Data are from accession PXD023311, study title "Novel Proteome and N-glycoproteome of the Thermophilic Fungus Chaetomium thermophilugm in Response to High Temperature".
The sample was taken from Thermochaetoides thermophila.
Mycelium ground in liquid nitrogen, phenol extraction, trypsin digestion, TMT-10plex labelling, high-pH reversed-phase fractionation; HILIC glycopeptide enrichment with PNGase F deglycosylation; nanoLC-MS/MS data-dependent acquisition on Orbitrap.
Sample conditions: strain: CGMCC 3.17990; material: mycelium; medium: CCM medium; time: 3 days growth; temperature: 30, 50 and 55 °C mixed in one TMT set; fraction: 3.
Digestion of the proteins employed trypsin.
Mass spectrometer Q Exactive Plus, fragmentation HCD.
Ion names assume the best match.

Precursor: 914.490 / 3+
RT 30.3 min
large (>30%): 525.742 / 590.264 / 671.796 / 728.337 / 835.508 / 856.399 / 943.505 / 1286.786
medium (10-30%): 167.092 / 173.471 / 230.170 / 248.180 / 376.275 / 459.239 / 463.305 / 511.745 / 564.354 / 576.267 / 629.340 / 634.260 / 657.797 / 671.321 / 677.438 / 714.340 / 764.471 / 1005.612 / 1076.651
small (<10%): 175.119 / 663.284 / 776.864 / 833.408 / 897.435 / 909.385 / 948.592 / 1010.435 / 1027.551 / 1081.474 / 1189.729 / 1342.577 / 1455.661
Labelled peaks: 376.275 y1, 463.305 y2, 564.354 y3, 677.438 y4, 764.471 y5, 835.508 y6, 948.592 y7, 1005.612 y8, 1076.651 y9, 1189.729 y10, 1286.786 y11, 459.239 b2, 671.321 b4, 856.399 b6, 525.742 b7(2+), 590.264 b8(2+), 1342.577 b9, 671.796 b9(2+), 1455.661 b10, 728.337 b10(2+), 776.864 b11(2+), 833.408 b12(2+), 897.435 b14(2+), 1027.551 y17-NH3(2+), 663.284 b9-NH3(2+), 230.170 intact tag
Best hit: (tmt)-NDPDANH(cam)EYLPIAGLASLTSK(tmt)
Certainty: 90%
Also possible: -
Chemical formula: C115[13C]8H195N29[15N]2O39
Calculated mass: 2740.4438 Da
From protein: Aspartate aminotransferase (CTHT_0031520, G0S4M3)
Precursor neutral mass: 2740.448 Da